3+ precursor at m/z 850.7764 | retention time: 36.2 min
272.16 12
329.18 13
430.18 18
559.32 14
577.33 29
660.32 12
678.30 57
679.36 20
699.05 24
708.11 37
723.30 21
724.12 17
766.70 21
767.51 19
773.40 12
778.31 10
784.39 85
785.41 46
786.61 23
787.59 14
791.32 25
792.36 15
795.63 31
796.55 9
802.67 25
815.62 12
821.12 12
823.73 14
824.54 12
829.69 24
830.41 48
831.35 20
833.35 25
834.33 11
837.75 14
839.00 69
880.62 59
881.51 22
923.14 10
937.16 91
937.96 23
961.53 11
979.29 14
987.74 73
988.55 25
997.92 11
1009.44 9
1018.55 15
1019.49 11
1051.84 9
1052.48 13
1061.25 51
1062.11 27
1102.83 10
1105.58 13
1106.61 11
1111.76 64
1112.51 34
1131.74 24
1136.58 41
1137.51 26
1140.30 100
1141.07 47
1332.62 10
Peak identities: y2 +PR = 272.16 | y3 +G = 329.18 | y4 +T = 430.18 | y5 +M(+15.99) = 577.33 | y6 +T = 678.30 | y7 +L = 791.32 | y9 +LG = 961.53 | y10 +G = 1018.55 | y11 +S = 1105.58 | y14++ +PVL = 708.11 | y19++ = 997.92 | b11 = 1136.58 | b13 +PV = 1332.62 | b14++ +L = 723.30 | b16++ +SG = 795.63 | b18++ +LG = 880.62 | b19++ +L = 937.16 | b20++ +T = 987.74 | b21++ +M(+15.99) = 1061.25 | b22++ +T = 1111.76 | b23++ +G = 1140.30 | y5-H2O = 559.32 | y6-H2O = 660.32 | y7-H2O = 773.40 | y14-H2O++ = 699.05 | b22-H2O++ = 1102.83 | y6 isotope = 679.36 | y7 isotope = 792.36 | y11 isotope = 1106.61 | b11 isotope = 1137.51
Assignment: GEGAEITLHEVPVLSGLGLTM(+15.99)TGPR
Confidence: secure, 99%
Alternative assignments: none in contention
Calculated mass: 2549.3159 Da | Precursor error: -3.4 ppm | Backbone bonds with an ion: 12 of 24 | Protein match: Carboxylesterase/lipase Culp6 (cut6, O53581) | Organism: Mycobacterium tuberculosis

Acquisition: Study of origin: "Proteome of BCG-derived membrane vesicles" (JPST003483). organism=Mycobacterium tuberculosis variant bovis BCG. Digest: trypsin. MS instrument: LTQ Orbitrap Velos Pro. Low-resolution MS/MS; allow 0.5 m/z on fragment masses.